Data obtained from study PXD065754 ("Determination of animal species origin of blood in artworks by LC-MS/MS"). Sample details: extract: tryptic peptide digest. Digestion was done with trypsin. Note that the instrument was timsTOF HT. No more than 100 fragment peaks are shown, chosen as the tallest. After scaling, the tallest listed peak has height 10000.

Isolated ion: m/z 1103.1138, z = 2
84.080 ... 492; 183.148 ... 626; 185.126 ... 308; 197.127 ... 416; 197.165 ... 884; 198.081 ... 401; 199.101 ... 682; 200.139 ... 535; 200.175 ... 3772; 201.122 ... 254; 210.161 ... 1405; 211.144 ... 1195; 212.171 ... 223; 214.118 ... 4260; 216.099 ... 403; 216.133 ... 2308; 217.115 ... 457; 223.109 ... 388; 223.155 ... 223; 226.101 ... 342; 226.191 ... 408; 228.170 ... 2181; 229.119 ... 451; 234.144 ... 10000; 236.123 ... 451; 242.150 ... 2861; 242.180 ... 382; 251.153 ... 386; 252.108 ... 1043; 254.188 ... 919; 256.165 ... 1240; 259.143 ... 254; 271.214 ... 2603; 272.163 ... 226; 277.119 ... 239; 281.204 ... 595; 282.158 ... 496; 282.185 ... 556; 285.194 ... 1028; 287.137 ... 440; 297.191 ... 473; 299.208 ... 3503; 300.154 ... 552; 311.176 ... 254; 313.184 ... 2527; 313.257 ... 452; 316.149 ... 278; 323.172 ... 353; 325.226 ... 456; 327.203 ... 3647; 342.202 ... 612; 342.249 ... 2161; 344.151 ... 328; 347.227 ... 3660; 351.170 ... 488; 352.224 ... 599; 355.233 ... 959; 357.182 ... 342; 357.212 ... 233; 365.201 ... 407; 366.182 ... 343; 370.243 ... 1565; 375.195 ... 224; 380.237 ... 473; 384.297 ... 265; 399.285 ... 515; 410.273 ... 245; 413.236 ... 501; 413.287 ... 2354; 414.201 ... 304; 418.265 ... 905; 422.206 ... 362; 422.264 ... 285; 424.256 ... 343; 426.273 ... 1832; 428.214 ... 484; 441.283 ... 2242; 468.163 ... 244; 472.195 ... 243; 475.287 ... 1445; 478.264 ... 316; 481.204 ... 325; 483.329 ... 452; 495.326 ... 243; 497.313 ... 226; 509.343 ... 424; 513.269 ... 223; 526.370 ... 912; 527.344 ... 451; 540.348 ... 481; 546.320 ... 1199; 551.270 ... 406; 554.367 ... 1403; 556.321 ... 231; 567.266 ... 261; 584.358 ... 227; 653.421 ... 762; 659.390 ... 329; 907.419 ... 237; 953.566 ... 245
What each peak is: 234.14: y2 | 347.23: y3 | 418.27: y4 | 475.29: y5 | 546.32: y6 | 228.17: b2 | 299.21: b3 | 370.24: b4 | 441.28: b5 | 554.37: b6 | 216.13: y2-H2O | 217.12: y2-NH3 | 210.16: b2-H2O | 211.14: b2-NH3 | 282.19: b3-NH3 | 424.26: b5-NH3 | 200.18: a2 | 271.21: a3 | 342.25: a4 | 413.29: a5 | 526.37: a6 | 201.12: int LS | 214.12: int VN | 229.12: int VE | 242.15: int VAA | 252.11: int NH | 256.17: int AAL | 300.15: int VEA | 313.18: int VAAA | 327.20: int AAAL | 342.20: int LVE | 355.23: int AALV | 413.24: int ALVE | 481.20: int HIDD | 84.08: imm(K-NH3)
Call: KVAAALVEAVNHIDDIAGALSK (prob. 90%)
Modifications: none
Elemental formula: C97H165N27O31
Precursor mass error: -1.6 ppm
Matched intensity: 71%
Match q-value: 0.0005